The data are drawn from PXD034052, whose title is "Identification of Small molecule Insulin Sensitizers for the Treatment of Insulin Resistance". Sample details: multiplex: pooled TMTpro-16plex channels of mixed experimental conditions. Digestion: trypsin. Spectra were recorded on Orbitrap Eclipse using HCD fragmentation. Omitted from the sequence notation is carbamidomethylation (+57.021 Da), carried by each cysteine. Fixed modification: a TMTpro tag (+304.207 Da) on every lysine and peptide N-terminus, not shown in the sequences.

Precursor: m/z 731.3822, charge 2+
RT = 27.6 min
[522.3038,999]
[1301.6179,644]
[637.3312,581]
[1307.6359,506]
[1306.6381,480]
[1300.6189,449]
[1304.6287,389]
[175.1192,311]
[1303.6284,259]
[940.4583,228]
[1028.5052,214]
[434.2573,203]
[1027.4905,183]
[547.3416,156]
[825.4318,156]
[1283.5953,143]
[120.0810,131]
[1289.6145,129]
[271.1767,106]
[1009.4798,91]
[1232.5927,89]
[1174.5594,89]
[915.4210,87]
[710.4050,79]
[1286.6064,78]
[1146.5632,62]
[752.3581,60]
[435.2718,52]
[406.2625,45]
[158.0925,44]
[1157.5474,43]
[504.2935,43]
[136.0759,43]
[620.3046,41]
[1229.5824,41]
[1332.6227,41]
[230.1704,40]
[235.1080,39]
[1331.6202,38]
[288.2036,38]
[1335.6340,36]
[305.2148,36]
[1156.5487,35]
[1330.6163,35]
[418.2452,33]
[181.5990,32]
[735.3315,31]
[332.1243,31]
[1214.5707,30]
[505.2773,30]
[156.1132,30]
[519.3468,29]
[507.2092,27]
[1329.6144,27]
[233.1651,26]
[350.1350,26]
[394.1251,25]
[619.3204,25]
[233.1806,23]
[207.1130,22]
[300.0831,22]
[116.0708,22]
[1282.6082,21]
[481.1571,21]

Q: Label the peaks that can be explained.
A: [(175.1192, "y1 +R"), (288.2036, "y2 +I"), (435.2718, "y3 +F"), (522.3038, "y4 +S"), (637.3312, "y5 +D"), (752.3581, "y6 +D"), (915.4210, "y7 +Y"), (1028.5052, "y8 +I"), (434.2573, "b1 +E"), (547.3416, "b2 +I"), (710.4050, "b3 +Y"), (825.4318, "b4 +D"), (940.4583, "b5 +D"), (1027.4905, "b6 +S"), (1174.5594, "b7 +F"), (158.0925, "y1-NH3"), (271.1767, "y2-NH3"), (418.2452, "y3-NH3"), (504.2935, "y4-H2O"), (505.2773, "y4-NH3"), (619.3204, "y5-H2O"), (620.3046, "y5-NH3"), (735.3315, "y6-NH3"), (1009.4798, "b6-H2O"), (1156.5487, "b7-H2O"), (406.2625, "a1"), (519.3468, "a2"), (1146.5632, "a7"), (207.1130, "internal SF-CO"), (235.1080, "internal SF"), (332.1243, "internal DSF-H2O"), (350.1350, "internal DSF"), (394.1251, "internal YDD"), (481.1571, "internal YDDS"), (507.2092, "internal IYDD"), (120.0810, "Imm-F"), (136.0759, "Imm-Y"), (305.2148, "tag ion"), (1157.5474, "b7-H2O 13C")]

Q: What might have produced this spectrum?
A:
#1 EIYDDSFIR - 0.99

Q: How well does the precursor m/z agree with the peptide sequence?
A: The deviation from the calculated m/z of 731.3809 is +1.8 ppm.

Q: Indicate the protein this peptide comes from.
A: UDP-glucose:glycoprotein glucosyltransferase 1 (Uggt1, Q6P5E4), residues 751 to 759.